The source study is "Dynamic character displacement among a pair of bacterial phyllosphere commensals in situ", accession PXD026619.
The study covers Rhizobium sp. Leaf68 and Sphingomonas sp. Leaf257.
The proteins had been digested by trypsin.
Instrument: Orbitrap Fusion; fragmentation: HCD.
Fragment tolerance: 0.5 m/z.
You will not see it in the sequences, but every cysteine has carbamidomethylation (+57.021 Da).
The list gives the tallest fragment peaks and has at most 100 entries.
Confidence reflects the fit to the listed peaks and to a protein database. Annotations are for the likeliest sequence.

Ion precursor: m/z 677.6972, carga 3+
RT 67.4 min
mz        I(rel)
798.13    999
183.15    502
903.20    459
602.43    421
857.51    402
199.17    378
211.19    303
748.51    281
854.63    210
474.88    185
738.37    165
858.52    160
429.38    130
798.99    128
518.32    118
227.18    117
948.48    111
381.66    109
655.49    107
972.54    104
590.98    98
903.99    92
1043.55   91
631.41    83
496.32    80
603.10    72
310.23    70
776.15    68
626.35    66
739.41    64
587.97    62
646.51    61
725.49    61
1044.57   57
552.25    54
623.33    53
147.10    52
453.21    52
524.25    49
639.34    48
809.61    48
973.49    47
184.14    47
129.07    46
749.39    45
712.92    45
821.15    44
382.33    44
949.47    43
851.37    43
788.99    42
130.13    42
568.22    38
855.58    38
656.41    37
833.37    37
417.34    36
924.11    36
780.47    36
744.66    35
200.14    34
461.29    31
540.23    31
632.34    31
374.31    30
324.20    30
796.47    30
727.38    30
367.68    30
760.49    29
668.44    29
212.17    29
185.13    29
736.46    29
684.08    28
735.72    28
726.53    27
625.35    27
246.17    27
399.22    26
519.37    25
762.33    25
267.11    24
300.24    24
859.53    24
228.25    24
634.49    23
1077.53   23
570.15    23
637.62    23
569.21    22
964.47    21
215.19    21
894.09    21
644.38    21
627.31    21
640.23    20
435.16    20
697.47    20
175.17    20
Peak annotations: y1 +K (147.10) | y2 +V (246.17) | y4 +GA (374.31) | y5 +S (461.29) | y6 +G (518.32) | y7 +L (631.41) | y8 +E (760.49) | y9 +P (857.51) | y9^2+ (429.38) | y10 +D (972.54) | y11 +A (1043.55) | y12^2+ +H (590.98) | y13^2+ +E (655.49) | y14^2+ +D (712.92) | y16^2+ +VA (798.13) | y17^2+ +I (854.63) | y18^2+ +P (903.20) | y18^3+ (602.43) | b2 +LI (227.18) | b3 +P (324.20) | y3-NH3 (300.24) | a2 (199.17) | y15^2+ or b14-H2O^2+ (748.51) | y6 M+1 (519.37) | y7 M+1 (632.34) | y9 M+1 (858.52) | y10 M+1 (973.49) | y11 M+1 (1044.57)
Suggested sequence: LIPIVADEHADPELGSGAVK (confident, 99%)
Elemental formula: C90H147N23O30; Calculated monoisotopic mass: 2030.0684 Da; Intensity explained: 53%; Backbone bonds with an ion: 16 of 19; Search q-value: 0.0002; Order not shown by the fragments: V5-A6, G17-A18